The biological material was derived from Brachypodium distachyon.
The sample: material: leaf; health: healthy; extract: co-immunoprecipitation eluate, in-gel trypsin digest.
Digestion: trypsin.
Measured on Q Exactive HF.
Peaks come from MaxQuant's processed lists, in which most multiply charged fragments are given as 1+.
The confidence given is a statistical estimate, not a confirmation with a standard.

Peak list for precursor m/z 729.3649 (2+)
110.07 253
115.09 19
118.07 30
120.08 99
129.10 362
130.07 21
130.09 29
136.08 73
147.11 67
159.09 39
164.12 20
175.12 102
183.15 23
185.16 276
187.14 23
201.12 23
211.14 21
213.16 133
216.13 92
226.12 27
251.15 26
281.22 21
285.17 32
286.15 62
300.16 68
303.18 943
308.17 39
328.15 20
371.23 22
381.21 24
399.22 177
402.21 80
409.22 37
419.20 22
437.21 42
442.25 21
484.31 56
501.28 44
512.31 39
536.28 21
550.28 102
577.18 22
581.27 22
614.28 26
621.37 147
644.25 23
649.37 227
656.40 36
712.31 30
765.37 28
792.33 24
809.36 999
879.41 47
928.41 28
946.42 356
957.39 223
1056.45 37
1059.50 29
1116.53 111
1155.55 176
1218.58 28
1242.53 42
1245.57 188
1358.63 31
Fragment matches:
- 175.12: y1
- 303.18: y2
- 581.27: y4
- 712.31: y5
- 809.36: y6
- 946.42: y7
- 1059.50: y8
- 1116.53: y9
- 1245.57: y10
- 213.16: b2
- 399.22: b4
- 512.31: b5
- 649.37: b6
- 1155.55: b10
- 285.17: y2-H2O
- 286.15: y2-NH3
- 792.33: y6-NH3
- 928.41: y7-H2O
- 614.28: y10-H2O²⁺
- 381.21: b4-H2O
- 185.16: a2
- 371.23: a4
- 484.31: a5
- 621.37: a6
- 251.15: internal-LH
- 300.16: internal-IEG
- 308.17: internal-GLH
- 437.21: internal-EGLH
- 110.07: imm H
- 136.08: imm Y
Interpretation: VIEGLHPMYDQR, probability 0.99
Mods: none | Theoretical neutral mass: 1456.7133 Da | Matched intensity: 73% | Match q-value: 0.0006 | Measured neutral mass: 1456.715 Da